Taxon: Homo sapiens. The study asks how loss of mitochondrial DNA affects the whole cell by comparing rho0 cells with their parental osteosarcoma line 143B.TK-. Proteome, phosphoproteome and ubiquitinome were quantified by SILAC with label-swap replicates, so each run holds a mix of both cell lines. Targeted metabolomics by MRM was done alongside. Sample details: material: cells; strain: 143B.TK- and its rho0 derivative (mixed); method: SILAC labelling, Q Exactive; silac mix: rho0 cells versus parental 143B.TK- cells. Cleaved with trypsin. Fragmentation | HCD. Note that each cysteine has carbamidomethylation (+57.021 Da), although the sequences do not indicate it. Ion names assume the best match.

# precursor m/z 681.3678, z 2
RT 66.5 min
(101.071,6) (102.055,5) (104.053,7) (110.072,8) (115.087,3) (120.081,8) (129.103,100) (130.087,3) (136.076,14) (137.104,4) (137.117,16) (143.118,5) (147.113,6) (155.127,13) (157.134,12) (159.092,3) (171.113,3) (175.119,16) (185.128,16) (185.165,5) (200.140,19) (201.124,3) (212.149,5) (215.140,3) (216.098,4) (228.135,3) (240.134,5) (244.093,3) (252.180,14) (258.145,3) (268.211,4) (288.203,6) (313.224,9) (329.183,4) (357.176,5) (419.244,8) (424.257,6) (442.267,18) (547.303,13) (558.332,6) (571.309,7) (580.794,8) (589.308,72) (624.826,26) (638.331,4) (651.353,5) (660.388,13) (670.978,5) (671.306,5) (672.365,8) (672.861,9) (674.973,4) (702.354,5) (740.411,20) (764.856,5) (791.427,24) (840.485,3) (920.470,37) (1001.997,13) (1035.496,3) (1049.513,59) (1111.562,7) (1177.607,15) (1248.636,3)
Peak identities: 589.308 y9^2; 1049.513 y8; 920.470 y7; 624.826 y10^2; 791.427 y6; 200.140 internal AK; 442.267 b4; 185.128 b2; 175.119 y1; 1177.607 y9; 547.303 y4; 660.388 y5; 157.134 a2; 672.861 precursor-NH3^2; 313.224 b3; 580.794 y9-NH3^2; 672.365 precursor-H2O^2; 419.244 y3; 104.053 M immonium; 571.309 b5; 288.203 y2; 101.071 Q immonium; 424.257 b4-H2O; 102.055 E immonium; 702.354 b6; 240.134 internal KE-H2O; 329.183 internal AKE; 1248.636 y10; 258.145 internal KE
Possible identities:
1) LAKEEMLQMIR - 99%
Elemental formula: C58H104N16O17S2
Monoisotopic mass: 1360.7207 Da
Intensity explained: 58%
From protein: SWI/SNF-related matrix-associated actin-dependent regulator of chromatin subfamily A member 1 (SMARCA1, P28370)
Species: Homo sapiens